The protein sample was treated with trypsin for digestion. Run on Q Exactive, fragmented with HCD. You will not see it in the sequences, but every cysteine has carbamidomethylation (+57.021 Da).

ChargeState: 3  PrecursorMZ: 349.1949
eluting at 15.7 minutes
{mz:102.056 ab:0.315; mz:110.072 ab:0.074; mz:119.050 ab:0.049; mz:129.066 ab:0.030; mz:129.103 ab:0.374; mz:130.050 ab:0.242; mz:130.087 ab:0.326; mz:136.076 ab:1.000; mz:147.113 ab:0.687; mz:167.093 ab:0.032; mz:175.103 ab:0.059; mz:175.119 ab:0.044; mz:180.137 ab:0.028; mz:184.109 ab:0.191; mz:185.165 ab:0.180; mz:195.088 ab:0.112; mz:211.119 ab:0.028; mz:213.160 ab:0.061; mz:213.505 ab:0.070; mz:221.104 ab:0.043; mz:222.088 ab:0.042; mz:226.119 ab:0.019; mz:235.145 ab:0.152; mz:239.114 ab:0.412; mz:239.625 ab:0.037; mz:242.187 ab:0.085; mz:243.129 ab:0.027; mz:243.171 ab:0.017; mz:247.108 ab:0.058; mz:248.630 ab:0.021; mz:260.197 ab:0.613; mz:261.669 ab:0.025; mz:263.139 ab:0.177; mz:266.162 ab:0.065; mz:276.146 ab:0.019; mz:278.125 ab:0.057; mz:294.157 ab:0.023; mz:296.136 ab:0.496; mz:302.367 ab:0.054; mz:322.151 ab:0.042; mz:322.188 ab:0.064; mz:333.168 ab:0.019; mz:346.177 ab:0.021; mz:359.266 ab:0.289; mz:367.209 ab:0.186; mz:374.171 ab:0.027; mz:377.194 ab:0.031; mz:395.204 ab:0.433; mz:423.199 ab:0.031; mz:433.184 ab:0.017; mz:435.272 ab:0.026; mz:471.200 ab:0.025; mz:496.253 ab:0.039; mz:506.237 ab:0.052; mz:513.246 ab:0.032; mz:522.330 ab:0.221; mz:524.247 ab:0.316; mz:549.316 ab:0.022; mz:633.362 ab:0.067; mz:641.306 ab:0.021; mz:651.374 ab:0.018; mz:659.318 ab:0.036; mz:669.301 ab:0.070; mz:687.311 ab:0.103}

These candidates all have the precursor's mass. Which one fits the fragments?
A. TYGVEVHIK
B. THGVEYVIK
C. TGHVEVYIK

B, which is THGVEYVIK. The counts of b and y ions that match are 2 for A, 12 for B and 8 for C.

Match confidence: 99%
Ions assigned:
102.056	imm E
110.072	imm H
129.103	y(1)-H2O+
130.087	y(1)-NH3+
136.076	imm Y
147.113	y(1)+
167.093	internal-HG-CO
180.137	y(3)++
185.165	internal-VI-CO
195.088	internal-HG
211.119	a(2)+
213.160	internal-VI
221.104	b(2)-H2O+
235.145	internal-YV-CO
239.114	b(2)+
242.187	y(2)-H2O+
243.171	y(2)-NH3+
260.197	y(2)+
261.669	y(4)++
263.139	internal-YV
278.125	b(3)-H2O+
294.157	internal-HGV
296.136	b(3)+
359.266	y(3)+
367.209	y(6)-NH3++
377.194	b(4)-H2O+
395.204	b(4)+
423.199	internal-HGVE
496.253	a(5)+
506.237	b(5)-H2O+
522.330	y(4)+
524.247	b(5)+
633.362	y(5)-H2O+
651.374	y(5)+
659.318	a(6)+
669.301	b(6)-H2O+
687.311	b(6)+